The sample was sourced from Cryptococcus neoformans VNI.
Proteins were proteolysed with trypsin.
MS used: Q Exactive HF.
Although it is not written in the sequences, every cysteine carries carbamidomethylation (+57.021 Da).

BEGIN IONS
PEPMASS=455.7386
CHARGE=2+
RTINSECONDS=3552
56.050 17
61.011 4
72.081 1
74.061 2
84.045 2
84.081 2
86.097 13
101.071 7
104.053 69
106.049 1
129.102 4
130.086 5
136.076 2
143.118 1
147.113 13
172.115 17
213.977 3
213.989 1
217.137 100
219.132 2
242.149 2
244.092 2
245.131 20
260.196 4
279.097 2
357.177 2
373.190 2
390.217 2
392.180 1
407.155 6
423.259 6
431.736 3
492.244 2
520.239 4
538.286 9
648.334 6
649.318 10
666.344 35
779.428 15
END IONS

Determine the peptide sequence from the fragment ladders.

The precursor appears at m/z 455.7386 with charge 2+; its neutral mass is 909.463 Da.

From the C-terminus, the y series, with water plus one proton (19.018) as its origin:
y1 147.113: +128.095 = K
y2 260.196: +113.083 = L/I
y3 423.259: +163.063 = Y
y4 538.286: +115.027 = D
y5 666.344: +128.058 = Q
y6 779.428: +113.084 = L/I
Step from the final y ion to the whole peptide (MH+): 131.04 = M

Stepping through the b ions from the N-terminus, beginning from a proton (1.007):
b2 245.131: +244.124 = a gap that fits F + P, or L/I + M (order open)
b3 373.190: +128.059 = Q

We match the spectrum to MLQDYIK, calculated mass 909.463 Da. The ladders do not distinguish L from I.

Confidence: 99%
What each peak is: 217.137 -> a2, 104.053 -> Imm-M, 666.344 -> y5, 245.131 -> b2, 779.428 -> y6, 86.097 -> Imm-L/I, 147.113 -> y1, 649.318 -> y5-NH3, 538.286 -> y4, 101.071 -> Imm-Q, 407.155 -> internal-QDY, 423.259 -> y3, 648.334 -> y5-H2O, 130.086 -> y1-NH3, 260.196 -> y2, 129.102 -> y1-H2O, 520.239 -> internal-LQDY, 373.190 -> b3, 84.081 -> Imm-K-NH3, 242.149 -> internal-LQ, 244.092 -> internal-QD, 390.217 -> y6^2, 84.045 -> Imm-Q-NH3, 136.076 -> Imm-Y, 357.177 -> internal-LQD, 279.097 -> internal-DY, 392.180 -> internal-DYI